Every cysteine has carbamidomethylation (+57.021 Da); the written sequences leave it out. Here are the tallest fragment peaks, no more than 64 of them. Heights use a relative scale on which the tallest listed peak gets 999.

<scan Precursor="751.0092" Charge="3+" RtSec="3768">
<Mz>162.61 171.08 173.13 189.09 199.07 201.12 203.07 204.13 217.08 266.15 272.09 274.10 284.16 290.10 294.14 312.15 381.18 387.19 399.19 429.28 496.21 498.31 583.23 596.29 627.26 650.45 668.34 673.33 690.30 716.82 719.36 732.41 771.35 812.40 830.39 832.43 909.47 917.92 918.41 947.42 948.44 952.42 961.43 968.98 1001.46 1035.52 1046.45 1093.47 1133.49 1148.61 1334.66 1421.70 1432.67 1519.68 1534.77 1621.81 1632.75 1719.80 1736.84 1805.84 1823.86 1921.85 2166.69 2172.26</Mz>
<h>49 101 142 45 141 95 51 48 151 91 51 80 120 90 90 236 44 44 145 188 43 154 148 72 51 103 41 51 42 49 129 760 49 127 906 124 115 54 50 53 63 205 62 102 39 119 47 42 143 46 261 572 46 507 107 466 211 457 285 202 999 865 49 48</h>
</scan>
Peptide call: ESISDSLSGELSTDPHS(ph)PKGK (prob. 99%)
Elemental formula: C90H148N25O40P | Calculated monoisotopic mass: 2250.0053 Da | Mass error: +0.2 ppm | Backbone bonds with an ion: 13 of 20 | Order not fixed by the main ion series: E1-S2, G9-L11, T13-D14, P15-H16, P18-K19, G20-K21
What each peak is: y18-H3PO4 (1823.86); y7 (830.39); y18 (1921.85); y7-H3PO4 (732.41); y14-H3PO4 (1421.70); y14 (1519.68); y16-H3PO4 (1621.81); y16 (1719.80); y17-H3PO4 (1736.84); y13-H3PO4 (1334.66); b3-H2O (312.15); y15 (1632.75); y18-H2O²⁺ (952.42); y4 (429.28); y5-H3PO4 (498.31); b2 (217.08); b4-H2O (399.19); y10 (1133.49); internal-SI-CO (173.13); b2-H2O (199.07); y10-H3PO4 (1035.52); y15-H3PO4 (1534.77); y19-H3PO4²⁺ (968.98); internal-SI (201.12); internal-SDS (290.10); internal-SGE (274.10); y5 (596.29); y18²⁺ (961.43); y17²⁺ (917.92); internal-SD (203.07); internal-SDS-H2O (272.09); internal-PHS(ph)PK (627.26); y13²⁺ (716.82); y2 (204.13); y9 (1046.45); y11-H3PO4 (1148.61); y13 (1432.67); a2 (189.09); internal-LSGE (387.19)

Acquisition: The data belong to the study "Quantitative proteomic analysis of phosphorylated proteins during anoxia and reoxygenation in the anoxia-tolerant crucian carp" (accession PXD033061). The biological source of the sample is Carassius carassius. The protease here was trypsin. Spectra from Q Exactive.